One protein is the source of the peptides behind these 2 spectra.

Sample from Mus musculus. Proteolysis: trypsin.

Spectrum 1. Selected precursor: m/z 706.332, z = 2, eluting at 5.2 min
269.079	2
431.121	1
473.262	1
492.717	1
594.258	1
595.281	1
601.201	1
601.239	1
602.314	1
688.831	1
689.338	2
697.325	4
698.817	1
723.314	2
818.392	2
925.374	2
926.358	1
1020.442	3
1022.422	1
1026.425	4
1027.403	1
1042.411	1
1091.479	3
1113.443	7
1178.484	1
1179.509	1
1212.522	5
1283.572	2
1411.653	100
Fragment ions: 723.314 = y7 | 925.374 = y9 +DS | 1026.425 = y10 +T | 1113.443 = y11 +S | 1212.522 = y12 +V | 1283.572 = y13 +A | 602.314 = b6 | 689.338 = b7 +S | 818.392 = b8 +E | 1020.442 = b10 +SD | 1091.479 = b11 +A | 697.325 = prec-18^2+ | 1411.653 = prec
Suggested sequence: KAVSTDSESDASSK (prob. 0.99)

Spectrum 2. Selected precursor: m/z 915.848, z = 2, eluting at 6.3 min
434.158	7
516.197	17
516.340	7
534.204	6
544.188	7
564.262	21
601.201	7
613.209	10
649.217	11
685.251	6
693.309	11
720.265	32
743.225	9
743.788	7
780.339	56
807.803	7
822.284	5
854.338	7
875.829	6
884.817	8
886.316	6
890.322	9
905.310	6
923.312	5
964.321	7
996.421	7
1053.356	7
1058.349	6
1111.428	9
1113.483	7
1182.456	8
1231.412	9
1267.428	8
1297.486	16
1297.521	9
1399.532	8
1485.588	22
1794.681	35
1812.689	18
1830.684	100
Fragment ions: 564.262 = y6 | 693.309 = y7 +E | 780.339 = y8 +S | 996.421 = y10 +SE | 1111.428 = y11 +D | 1182.456 = y12 +A | 1297.486 = y13 +D | 1485.588 = y15 +ST | 807.803 = y16^2+ +E | 534.204 = b5 | 720.265 = b7 +DA | 1267.428 = b12 | 516.197 = b5-18 | 1830.684 = prec
Suggested sequence: DTESTDADSESEGDSTGK (prob. 0.99)

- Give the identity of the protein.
  Cylicin-1 (Cylc1, A0A1B0GR13).

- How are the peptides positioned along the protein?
  KAVSTDSESDASSK (418-431), DTESTDADSESEGDSTGK (451-468).

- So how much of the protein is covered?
  5%, that is 32 of 642 residues.